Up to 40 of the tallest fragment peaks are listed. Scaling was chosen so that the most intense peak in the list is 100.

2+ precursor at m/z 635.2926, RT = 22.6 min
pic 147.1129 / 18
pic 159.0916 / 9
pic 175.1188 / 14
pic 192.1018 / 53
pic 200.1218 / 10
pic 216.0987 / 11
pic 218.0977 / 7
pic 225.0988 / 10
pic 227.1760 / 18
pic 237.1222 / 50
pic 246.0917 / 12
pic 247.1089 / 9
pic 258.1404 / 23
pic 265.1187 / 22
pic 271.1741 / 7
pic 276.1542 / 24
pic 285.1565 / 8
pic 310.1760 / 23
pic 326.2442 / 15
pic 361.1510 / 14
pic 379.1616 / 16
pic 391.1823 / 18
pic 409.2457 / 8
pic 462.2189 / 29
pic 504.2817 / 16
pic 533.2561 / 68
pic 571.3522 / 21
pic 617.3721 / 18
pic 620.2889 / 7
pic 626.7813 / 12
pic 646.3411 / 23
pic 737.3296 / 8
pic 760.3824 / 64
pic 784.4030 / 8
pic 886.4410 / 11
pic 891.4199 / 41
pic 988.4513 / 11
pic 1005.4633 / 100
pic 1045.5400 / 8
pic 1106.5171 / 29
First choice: YTNMNIAADEK, probability 99%
Molecular formula: C53H84N14O20S
Theoretical neutral mass: 1268.5707 Da
Intensity explained: 66%
Bond coverage: 10 of 10
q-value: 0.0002
Measured neutral mass: 1268.571 Da
Order taken from the database: none
Matched peaks: [(147.1129, "y1"), (216.0987, "internal-TN"), (218.0977, "internal-NM-CO"), (237.1222, "a2"), (246.0917, "internal-NM"), (247.1089, "b2-H2O"), (265.1187, "b2"), (276.1542, "y2"), (361.1510, "b3-H2O"), (379.1616, "b3"), (391.1823, "y3"), (462.2189, "y4"), (533.2561, "y5"), (626.7813, "p-NH3²⁺"), (646.3411, "y6"), (737.3296, "b6"), (760.3824, "y7"), (891.4199, "y8"), (1005.4633, "y9"), (1106.5171, "y10")]

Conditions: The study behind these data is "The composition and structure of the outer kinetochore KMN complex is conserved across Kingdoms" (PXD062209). Taxonomy: Arabidopsis thaliana. Sample details: material: cell suspension culture; extract: GSrhino affinity purification, on-bead digest. Protease: trypsin. Data were collected on Q Exactive.